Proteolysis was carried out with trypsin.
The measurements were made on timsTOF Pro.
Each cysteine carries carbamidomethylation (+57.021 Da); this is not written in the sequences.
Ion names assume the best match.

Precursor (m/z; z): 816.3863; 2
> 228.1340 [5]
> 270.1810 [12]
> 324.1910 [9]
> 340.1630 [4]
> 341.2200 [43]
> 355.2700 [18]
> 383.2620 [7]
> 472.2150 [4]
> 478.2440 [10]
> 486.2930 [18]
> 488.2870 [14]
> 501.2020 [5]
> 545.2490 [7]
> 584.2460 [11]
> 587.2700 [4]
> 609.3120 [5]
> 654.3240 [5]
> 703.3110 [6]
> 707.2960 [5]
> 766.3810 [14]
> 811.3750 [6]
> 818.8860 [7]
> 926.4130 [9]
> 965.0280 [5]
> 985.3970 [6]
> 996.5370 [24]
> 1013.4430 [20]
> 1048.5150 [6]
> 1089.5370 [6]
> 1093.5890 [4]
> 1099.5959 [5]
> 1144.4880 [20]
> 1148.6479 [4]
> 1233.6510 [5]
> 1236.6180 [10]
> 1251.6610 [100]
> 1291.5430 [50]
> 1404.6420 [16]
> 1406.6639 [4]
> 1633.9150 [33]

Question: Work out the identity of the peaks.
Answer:
| m/z | ion |
|---|---|
| 584.25 | y4 |
| 811.38 | y6 |
| 926.41 | y7 |
| 1013.44 | y8 |
| 1144.49 | y9 |
| 1291.54 | y10 |
| 1404.64 | y11 |
| 228.13 | b2 |
| 341.22 | b3 |
| 488.29 | b4 |
| 1048.52 | b9 |
| 324.19 | b3-NH3 |

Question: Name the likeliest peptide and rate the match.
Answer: NLIFMSDNINYCK, 99%

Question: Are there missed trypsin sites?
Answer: No site was missed.

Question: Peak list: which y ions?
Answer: y4, y6, y7, y8, y9, y10 and y11.

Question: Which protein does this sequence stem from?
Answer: GDP-Fuc: alpha-L-fucosyltransferase-like protein Glycosyltransferase family 11 (Fjoh_0313, A5FN64), residues 162 to 174.